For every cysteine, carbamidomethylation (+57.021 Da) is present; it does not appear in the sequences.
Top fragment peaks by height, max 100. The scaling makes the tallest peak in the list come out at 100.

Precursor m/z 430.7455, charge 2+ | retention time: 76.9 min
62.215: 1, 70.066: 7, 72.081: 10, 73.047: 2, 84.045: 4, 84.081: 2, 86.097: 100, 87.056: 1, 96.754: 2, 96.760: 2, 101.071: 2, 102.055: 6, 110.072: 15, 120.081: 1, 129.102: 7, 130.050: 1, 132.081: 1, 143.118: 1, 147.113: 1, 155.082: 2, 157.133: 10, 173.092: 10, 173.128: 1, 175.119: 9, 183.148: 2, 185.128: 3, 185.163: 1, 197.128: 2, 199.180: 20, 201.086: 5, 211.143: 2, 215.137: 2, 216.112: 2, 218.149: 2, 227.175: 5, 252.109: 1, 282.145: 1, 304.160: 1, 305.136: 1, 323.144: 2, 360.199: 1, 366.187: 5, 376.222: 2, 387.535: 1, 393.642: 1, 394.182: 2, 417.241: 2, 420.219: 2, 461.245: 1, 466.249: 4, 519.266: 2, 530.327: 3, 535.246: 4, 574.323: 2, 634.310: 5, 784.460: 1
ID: LIVDSTGR
Probability: 0.90
Could also be: none close
Molecular formula: C36H65N11O13 | Calculated monoisotopic mass: 859.4763 Da | Mass error: +0.1 ppm | Explained intensity: 53% | Backbone bonds with an ion: 4 of 7 | Source protein: T-complex protein 1 subunit eta (TRIADDRAFT_51102, B3SBX6) | Residues: 52-59 | Order not shown by the fragments: S5-G7
Ions assigned: 72.081 -> imm(V), 86.097 -> imm(L/I), 175.119 -> y1, 199.180 -> a2, 227.175 -> b2, 420.219 -> y4, 535.246 -> y5, 634.310 -> y6

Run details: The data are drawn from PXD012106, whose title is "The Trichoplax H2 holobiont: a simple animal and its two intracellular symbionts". Sample organism: Trichoplax sp. H2. Conditions of this sample: material: whole animals. The proteins had been digested by trypsin. Precursors were fragmented using HCD; instrument: Q Exactive.